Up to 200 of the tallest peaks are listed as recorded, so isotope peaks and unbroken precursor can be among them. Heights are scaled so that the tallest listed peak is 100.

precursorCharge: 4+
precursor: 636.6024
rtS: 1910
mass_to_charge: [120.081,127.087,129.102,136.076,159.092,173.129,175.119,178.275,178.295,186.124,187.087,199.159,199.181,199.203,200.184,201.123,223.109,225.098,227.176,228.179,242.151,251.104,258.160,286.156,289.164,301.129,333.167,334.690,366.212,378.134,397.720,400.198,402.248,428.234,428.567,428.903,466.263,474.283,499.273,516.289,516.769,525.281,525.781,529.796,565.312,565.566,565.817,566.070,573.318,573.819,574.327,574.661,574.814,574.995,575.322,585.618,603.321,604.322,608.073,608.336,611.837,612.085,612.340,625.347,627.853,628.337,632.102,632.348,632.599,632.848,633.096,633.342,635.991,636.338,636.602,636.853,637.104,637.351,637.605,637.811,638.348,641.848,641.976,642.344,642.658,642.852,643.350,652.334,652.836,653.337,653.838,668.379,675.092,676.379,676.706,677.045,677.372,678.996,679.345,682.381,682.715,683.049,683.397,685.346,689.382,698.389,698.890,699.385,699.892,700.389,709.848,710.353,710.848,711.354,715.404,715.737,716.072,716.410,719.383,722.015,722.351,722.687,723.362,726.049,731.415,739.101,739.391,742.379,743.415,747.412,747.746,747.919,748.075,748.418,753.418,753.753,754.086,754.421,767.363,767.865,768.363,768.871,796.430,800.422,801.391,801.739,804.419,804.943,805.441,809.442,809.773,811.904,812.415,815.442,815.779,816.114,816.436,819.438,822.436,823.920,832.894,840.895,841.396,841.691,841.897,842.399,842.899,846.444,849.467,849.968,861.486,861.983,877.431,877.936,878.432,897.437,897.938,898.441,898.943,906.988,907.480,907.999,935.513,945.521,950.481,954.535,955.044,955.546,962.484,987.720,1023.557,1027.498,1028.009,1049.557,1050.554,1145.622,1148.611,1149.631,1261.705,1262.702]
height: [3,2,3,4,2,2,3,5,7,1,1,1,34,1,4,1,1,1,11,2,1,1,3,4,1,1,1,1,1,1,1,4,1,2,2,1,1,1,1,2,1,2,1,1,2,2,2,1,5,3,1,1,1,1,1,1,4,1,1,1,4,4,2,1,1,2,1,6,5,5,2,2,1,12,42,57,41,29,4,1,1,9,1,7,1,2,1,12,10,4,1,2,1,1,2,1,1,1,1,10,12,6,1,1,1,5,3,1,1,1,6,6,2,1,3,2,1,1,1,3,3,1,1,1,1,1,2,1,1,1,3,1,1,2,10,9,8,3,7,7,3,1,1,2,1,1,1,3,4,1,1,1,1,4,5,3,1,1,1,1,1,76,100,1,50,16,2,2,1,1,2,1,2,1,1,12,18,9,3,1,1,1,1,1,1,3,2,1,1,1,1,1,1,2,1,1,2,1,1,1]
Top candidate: VWNVHSVLNVLHSLVDKSNINR
P(correct): 99%
Not ruled out: none in contention
Mods: none
Chemical formula: C113H183N35O32
Mass error: +1.4 ppm
Explained intensity: 43%
Bond coverage: 20 of 21
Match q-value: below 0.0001
Organism: Mus musculus
Observed mass: 2542.380 Da
Stretches of unproven order: S6-V7
Fragment annotation: 636.853 parent^4 iso1, 636.602 parent^4, 637.104 parent^4 iso2, 637.351 parent^4 iso3, 682.715 y_18^3 iso1, 682.381 y_18^3, 753.418 y_20^3, 641.848 y_11^2, 753.753 y_20^3 iso1, 754.086 y_20^3 iso2, 642.344 y_11^2 iso1, 632.348 parent-NH3^4, 683.049 y_18^3 iso2, 573.318 y_10^2, 632.599 parent-NH3^4 iso1, 815.779 y_21^3 iso1, 632.848 parent-NH3^4 iso2, 698.389 y_12^2, 603.321 y_5, 815.442 y_21^3, 286.156 b_2, 400.198 b_3, 805.441 y_14^2 iso1, 612.085 y_21^4 iso1, 611.837 y_21^4, 715.404 y_19^3, 754.421 y_20^3 iso3, 816.114 y_21^3 iso2, 573.819 y_10^2 iso1, 175.119 y_1, 804.943 y_14^2, 954.535 y_17^2, 258.160 a_2, 698.890 y_12^2 iso1, 715.737 y_19^3 iso1, 676.706 b_18^3, 612.340 y_21^4 iso2, 565.817 y_20^4 iso2, 428.234 y_11^3, 525.281 b_9^2, 633.342 y_11-NH3^2, 955.044 y_17^2 iso1, 1049.557 b_9, 1148.611 b_10, 861.486 y_15^2, 846.444 y_7, 565.566 y_20^4 iso1, 565.312 y_20^4, 159.092 imm. W, 516.289 y_4, 428.567 y_11^3 iso1, 633.096 parent-NH3^4 iso3, 945.521 y_8, 804.419 b_7-H2O, 525.781 b_9^2 iso1, 906.988 b_16^2, 677.045 b_18^3 iso1, 1145.622 y_10, 716.072 y_19^3 iso2, 935.513 b_8, 689.382 y_12-H2O^2, 861.983 y_15^2 iso1, 716.410 y_19^3 iso3, 366.212 y_6^2, 1050.554 b_9 iso1, 955.546 y_17^2 iso2, 604.322 y_5 iso1, 1262.702 b_11 iso1, 747.919 y_13^2, 632.102 parent-H2O^4, 731.415 y_6, 1261.705 b_11, 574.661 y_15^3, 289.164 y_2, 499.273 b_4, 574.814 b_10^2, 566.070 y_20^4 iso3, 428.903 y_11^3 iso2, 574.995 y_15^3 iso1, 796.430 y_14-NH3^2, 402.248 y_3, 529.796 y_9^2, 516.769 b_9-NH3^2

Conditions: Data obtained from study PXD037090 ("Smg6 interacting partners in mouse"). This sample is of Mus musculus origin. Recorded for this sample: material: chromatoid body from testis; genotype: control (Smg6 floxed, Ngn3-Cre negative); extract: DDX4 immunoprecipitation (chromatoid body isolation). Proteins were digested with trypsin. The measurements used LTQ Orbitrap Elite as the mass spectrometer and HCD for fragmentation.